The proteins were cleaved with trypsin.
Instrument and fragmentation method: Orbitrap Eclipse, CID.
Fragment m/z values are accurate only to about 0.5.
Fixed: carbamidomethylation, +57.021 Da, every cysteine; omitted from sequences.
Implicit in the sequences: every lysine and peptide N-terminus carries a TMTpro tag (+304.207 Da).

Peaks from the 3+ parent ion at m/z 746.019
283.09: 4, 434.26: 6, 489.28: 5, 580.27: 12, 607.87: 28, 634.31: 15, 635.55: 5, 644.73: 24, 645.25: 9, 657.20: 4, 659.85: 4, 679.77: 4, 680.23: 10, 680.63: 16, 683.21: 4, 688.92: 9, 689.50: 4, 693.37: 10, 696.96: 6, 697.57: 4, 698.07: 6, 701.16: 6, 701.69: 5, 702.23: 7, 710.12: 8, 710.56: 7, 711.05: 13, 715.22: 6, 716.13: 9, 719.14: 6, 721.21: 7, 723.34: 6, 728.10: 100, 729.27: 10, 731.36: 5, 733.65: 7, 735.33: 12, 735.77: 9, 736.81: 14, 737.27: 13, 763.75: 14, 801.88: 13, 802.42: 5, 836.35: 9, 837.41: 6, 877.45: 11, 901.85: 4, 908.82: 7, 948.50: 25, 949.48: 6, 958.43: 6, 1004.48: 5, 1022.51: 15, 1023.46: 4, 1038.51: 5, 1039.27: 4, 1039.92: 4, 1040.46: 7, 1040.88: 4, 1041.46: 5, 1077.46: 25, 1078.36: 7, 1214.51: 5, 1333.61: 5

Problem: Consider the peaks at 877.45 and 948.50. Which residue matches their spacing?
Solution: That is a gap of 71.05, so it matches alanine (A) (residue mass 71.04).

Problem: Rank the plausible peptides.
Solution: DSIDTWHEAQDAESTAR
P(correct): 99%

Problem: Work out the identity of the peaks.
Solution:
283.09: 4 n/a, 434.26: 6 y4, 489.28: 5 b2-H2O, 580.27: 12 b7²⁺, 607.87: 28 y11²⁺, 634.31: 15 y6, 635.55: 5 n/a, 644.73: 24 b8²⁺, 645.25: 9 n/a, 657.20: 4 n/a, 659.85: 4 n/a, 679.77: 4 n/a, 680.23: 10 n/a, 680.63: 16 b9²⁺, 683.21: 4 n/a, 688.92: 9 n/a, 689.50: 4 n/a, 693.37: 10 n/a, 696.96: 6 n/a, 697.57: 4 n/a, 698.07: 6 n/a, 701.16: 6 n/a, 701.69: 5 n/a, 702.23: 7 n/a, 710.12: 8 n/a, 710.56: 7 n/a, 711.05: 13 n/a, 715.22: 6 n/a, 716.13: 9 n/a, 719.14: 6 n/a, 721.21: 7 n/a, 723.34: 6 n/a, 728.10: 100 n/a, 729.27: 10 n/a, 731.36: 5 y7-H2O, 733.65: 7 n/a, 735.33: 12 b4 or b10-H2O²⁺, 735.77: 9 n/a, 736.81: 14 n/a, 737.27: 13 n/a, 763.75: 14 n/a, 801.88: 13 b11²⁺, 802.42: 5 n/a, 836.35: 9 b5, 837.41: 6 n/a, 877.45: 11 y8, 901.85: 4 b13²⁺, 908.82: 7 y16²⁺, 948.50: 25 y9, 949.48: 6 y9 13C, 958.43: 6 n/a, 1004.48: 5 b6-H2O, 1022.51: 15 b6, 1023.46: 4 b6 13C, 1038.51: 5 n/a, 1039.27: 4 n/a, 1039.92: 4 n/a, 1040.46: 7 n/a, 1040.88: 4 n/a, 1041.46: 5 n/a, 1077.46: 25 y10, 1078.36: 7 y10 13C, 1214.51: 5 y11, 1333.61: 5 n/a

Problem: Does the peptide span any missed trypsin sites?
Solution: None were missed.